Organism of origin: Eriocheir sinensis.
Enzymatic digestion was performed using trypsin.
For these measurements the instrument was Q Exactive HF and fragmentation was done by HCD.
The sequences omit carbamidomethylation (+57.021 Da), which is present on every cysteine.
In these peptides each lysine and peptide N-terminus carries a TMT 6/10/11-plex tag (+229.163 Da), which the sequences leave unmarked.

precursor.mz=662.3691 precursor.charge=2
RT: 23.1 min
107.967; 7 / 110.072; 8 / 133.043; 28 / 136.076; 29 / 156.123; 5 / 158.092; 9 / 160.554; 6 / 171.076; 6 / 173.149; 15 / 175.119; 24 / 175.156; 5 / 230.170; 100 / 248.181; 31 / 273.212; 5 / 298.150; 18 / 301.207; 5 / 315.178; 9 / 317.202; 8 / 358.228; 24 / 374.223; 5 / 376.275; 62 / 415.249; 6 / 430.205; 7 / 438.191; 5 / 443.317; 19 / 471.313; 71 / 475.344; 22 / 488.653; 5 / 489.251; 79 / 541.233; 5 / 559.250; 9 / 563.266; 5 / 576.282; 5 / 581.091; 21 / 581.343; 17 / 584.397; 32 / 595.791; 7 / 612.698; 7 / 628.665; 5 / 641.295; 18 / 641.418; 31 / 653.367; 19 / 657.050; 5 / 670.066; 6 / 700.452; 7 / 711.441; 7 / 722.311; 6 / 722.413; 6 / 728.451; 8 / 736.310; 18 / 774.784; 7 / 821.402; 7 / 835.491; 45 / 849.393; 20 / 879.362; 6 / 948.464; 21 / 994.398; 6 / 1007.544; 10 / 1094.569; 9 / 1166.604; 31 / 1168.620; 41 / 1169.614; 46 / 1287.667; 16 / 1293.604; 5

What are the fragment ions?
230.170	cleaved tag
489.251	b3
376.275	y1
835.491	y5
133.043	imm(C(cam))
475.344	y2
948.464	b7
849.393	b6
653.367	precursor-H2O++
736.310	b5
1007.544	y7
317.202	b1
821.402	a6
374.223	b2
576.282	b4

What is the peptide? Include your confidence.
SGDSCIVK - 0.99

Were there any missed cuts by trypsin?
None.

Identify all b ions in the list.
b1, b2, b3, b4, b5, b6 and b7.

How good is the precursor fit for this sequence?
Against the calculated m/z of 662.3708, the error is -2.5 ppm.